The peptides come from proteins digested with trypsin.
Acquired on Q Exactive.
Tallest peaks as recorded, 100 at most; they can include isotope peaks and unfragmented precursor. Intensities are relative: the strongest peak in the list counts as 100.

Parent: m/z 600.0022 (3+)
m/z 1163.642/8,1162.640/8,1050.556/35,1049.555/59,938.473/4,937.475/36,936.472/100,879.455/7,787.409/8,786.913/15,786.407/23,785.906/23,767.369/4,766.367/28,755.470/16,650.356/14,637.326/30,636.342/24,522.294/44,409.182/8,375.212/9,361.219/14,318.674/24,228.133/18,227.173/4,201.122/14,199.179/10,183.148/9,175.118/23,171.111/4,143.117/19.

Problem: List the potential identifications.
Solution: VKEAAHLLGLEDFLSR (prob. 99%)

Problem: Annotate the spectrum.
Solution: internal LG-CO 143.117, internal LG 171.111, y1 175.118, internal LL-CO 199.179, internal LS 201.122, internal LL 227.173, b6++ 318.674, b7++ 375.212, internal EAAH 409.182, y4 522.294, b6 636.342, y5 637.326, y11++ 650.356, y6 766.367, y6 isotope 767.369, y14++ 785.906, y14++ isotope 786.407, y14++ 2nd isotope 786.913, y14++ 3rd isotope 787.409, y7 879.455, y8 936.472, y8 isotope 937.475, y8 2nd isotope 938.473, y9 1049.555, y9 isotope 1050.556, y10 1162.640, y10 isotope 1163.642

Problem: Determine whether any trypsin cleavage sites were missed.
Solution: 1, located after K2.

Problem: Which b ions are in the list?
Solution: b6 and b7.